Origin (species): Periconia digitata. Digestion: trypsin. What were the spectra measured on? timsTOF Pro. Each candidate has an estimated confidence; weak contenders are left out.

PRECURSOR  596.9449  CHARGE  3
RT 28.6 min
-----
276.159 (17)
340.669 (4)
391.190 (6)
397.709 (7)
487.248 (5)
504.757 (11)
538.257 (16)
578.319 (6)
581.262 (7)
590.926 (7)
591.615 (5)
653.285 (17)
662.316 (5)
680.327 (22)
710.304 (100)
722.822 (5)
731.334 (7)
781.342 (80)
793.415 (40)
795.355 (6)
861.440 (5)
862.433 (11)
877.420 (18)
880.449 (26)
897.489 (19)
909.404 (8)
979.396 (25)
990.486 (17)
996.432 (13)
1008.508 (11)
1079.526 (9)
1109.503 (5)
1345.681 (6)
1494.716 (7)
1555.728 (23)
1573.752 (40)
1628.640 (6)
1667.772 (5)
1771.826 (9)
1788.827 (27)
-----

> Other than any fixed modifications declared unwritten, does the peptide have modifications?
No reportable modification.

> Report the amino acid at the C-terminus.
Arginine, symbol R.

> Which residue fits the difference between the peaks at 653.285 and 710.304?
gap=57.019; residue=glycine (G); residue mass=57.021

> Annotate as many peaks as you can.
y3 (391.190); y4 (538.257); y5 (653.285); y6 (710.304); y7 (781.342); y8 (909.404); y9 (996.432); y10 (1109.503); y14 (1573.752); b5 (581.262); b6 (680.327); b6++ (340.669); b7 (793.415); b8 (880.449); b9 (1008.508); b9++ (504.757); b10 (1079.526); y9-NH3 (979.396); y14-H2O (1555.728); b6-H2O (662.316); b8-H2O (862.433); b9-H2O (990.486)

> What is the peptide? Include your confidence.
SQLDHVLSQAGDFDTR
Assignment confidence: almost certain, 99%

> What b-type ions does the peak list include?
b5, b6, b7, b8, b9 and b10.

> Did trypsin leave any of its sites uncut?
None were missed.